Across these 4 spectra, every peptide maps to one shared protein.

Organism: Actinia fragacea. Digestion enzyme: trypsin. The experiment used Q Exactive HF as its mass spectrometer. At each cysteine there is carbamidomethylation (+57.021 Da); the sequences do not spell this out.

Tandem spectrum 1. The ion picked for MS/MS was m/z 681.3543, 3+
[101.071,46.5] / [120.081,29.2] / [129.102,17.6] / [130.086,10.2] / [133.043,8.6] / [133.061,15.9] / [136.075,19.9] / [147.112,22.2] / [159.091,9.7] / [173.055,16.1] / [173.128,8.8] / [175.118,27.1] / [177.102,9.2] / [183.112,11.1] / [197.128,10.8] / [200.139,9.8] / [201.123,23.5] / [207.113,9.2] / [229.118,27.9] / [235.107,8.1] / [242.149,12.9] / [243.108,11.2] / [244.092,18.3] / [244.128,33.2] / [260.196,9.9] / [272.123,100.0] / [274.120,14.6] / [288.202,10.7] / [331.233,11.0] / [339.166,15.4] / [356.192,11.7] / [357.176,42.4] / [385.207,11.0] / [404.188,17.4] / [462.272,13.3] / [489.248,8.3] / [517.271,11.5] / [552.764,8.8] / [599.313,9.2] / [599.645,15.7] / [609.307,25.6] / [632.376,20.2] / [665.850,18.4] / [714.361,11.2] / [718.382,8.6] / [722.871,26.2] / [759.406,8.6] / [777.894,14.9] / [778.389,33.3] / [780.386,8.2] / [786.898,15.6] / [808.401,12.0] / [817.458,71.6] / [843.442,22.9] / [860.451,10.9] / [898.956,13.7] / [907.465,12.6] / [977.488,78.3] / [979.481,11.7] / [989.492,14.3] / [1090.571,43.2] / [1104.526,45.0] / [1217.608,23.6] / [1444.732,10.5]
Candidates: {"LDQLQNLLDETNKLNDR": "99%"}
Peak labels: 101.07 is immonium Q | 175.12 is y1 | 201.12 is a2 | 229.12 is b2 | 339.17 is b3-H2O | 356.19 is LQN internal | 357.18 is b3 | 404.19 is y3 | 517.27 is y4 | 552.76 is y9(2+) | 609.31 is y10(2+) | 665.85 is y11(2+) | 714.36 is y12-NH3(2+) | 722.87 is y12(2+) | 759.41 is y6 | 777.89 is y13-H2O(2+) | 778.39 is y13-NH3(2+) | 786.90 is y13(2+) | 843.44 is y14(2+) | 860.45 is y7 | 898.96 is y15-NH3(2+) | 907.47 is y15(2+) | 989.49 is y8 | 1104.53 is y9 | 1217.61 is y10 | 1444.73 is y12

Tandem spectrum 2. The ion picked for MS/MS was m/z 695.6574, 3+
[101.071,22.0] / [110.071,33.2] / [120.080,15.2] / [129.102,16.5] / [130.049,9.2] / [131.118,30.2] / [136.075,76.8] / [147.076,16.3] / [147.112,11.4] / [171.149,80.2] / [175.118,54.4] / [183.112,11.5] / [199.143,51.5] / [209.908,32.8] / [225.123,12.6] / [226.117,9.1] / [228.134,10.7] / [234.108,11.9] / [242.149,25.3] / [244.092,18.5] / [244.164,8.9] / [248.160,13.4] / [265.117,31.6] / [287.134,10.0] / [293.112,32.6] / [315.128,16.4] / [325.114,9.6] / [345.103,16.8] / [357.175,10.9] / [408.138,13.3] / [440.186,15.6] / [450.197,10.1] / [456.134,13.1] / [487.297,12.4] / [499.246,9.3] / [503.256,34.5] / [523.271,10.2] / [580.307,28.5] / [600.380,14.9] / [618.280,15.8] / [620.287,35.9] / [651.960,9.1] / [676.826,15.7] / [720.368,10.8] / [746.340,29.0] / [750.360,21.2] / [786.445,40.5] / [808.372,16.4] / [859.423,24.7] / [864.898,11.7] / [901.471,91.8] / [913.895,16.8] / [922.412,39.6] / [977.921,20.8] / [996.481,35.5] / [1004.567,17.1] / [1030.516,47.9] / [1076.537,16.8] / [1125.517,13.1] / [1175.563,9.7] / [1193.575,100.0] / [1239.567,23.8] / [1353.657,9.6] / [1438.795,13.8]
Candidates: {"IQDNDFLNEHLQDAQER": "99%"}
Peak labels: 101.07 is immonium Q | 110.07 is immonium H | 120.08 is immonium F | 175.12 is y1 | 225.12 is b2-NH3 | 242.15 is b2 | 287.13 is y2-NH3 | 315.13 is QDA internal | 345.10 is DND internal | 357.18 is b3 | 503.26 is y4 | 618.28 is y5 | 620.29 is y10(2+) | 676.83 is y11(2+) | 746.34 is y6 | 750.36 is y12(2+) | 859.42 is y7 | 864.90 is y14(2+) | 913.90 is y15-NH3(2+) | 922.41 is y15(2+) | 977.92 is y16-NH3(2+) | 996.48 is y8 | 1125.52 is y9 | 1239.57 is y10

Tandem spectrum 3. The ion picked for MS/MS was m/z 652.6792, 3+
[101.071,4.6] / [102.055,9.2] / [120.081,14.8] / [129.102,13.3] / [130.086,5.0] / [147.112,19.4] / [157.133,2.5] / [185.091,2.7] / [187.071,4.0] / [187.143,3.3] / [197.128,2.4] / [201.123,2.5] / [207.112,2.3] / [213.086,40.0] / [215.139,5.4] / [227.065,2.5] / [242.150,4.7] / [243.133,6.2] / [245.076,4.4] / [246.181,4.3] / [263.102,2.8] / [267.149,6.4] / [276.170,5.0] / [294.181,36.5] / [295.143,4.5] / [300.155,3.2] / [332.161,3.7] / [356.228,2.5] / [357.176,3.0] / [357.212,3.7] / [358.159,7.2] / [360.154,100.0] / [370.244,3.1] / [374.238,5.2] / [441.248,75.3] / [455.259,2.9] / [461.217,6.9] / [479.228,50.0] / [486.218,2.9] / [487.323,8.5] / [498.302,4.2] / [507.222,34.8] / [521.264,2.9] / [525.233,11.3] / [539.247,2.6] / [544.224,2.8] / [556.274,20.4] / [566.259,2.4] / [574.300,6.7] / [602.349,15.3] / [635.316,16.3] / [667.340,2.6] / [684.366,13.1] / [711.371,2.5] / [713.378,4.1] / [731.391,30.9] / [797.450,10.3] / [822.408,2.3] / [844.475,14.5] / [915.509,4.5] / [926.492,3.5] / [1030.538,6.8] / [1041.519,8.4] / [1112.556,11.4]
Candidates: {"KQLQGELEDALEDIQVK": "99%"}
Peak labels: 101.07 is immonium Q | 102.06 is immonium E | 120.08 is b2-H2O(2+) | 129.10 is y1-H2O | 130.09 is y1-NH3 | 147.11 is y1 | 246.18 is y2 | 300.16 is GEL internal | 356.23 is y3-H2O | 357.18 is DIQ internal | 357.21 is y3-NH3 | 358.16 is LED internal | 370.24 is b3 | 374.24 is y3 | 486.22 is EDIQ internal | 487.32 is y4 | 498.30 is b4 | 521.26 is b9(2+) | 602.35 is y5 | 667.34 is b6-NH3 | 684.37 is b6 | 713.38 is y6-H2O | 731.39 is y6 | 797.45 is b7 | 844.48 is y7 | 915.51 is y8 | 926.49 is b8 | 1030.54 is y9 | 1041.52 is b9 | 1112.56 is b10

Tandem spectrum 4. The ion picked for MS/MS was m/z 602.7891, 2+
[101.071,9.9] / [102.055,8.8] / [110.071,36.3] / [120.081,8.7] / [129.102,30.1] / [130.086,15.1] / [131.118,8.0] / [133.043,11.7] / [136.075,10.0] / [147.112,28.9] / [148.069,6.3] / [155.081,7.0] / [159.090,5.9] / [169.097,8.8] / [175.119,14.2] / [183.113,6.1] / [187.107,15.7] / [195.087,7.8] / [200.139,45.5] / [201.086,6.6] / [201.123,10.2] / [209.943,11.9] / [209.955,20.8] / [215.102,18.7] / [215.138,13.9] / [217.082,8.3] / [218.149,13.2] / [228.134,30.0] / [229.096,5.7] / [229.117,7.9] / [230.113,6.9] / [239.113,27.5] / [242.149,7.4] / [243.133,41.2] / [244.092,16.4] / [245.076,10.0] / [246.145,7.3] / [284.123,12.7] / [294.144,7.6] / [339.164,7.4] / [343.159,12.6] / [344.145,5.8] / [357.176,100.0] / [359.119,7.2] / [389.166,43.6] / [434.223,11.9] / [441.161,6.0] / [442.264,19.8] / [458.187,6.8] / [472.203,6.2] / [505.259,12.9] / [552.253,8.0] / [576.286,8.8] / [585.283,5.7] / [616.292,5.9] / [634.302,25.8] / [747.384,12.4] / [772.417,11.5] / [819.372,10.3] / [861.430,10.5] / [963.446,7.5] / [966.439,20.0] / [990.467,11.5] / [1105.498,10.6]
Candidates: {"VDENIEASEAK": "99%"}
Peak labels: 102.06 is immonium E | 129.10 is y1-H2O | 130.09 is y1-NH3 | 147.11 is y1 | 187.11 is a2 | 200.14 is y2-H2O | 201.12 is y2-NH3 | 215.10 is b2 | 218.15 is y2 | 339.16 is ENI-H2O internal | 344.15 is b3 | 357.18 is ENI internal | 359.12 is DEN internal | 434.22 is y4 | 441.16 is b4-NH3 | 458.19 is b4 | 472.20 is DENI internal | 505.26 is y5 | 616.29 is y6-H2O | 634.30 is y6 | 747.38 is y7 | 861.43 is y8 | 990.47 is y9 | 1105.50 is y10

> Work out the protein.
Major antigen-like (LOC116302483, A0A6P8IMP2, Actinia tenebrosa).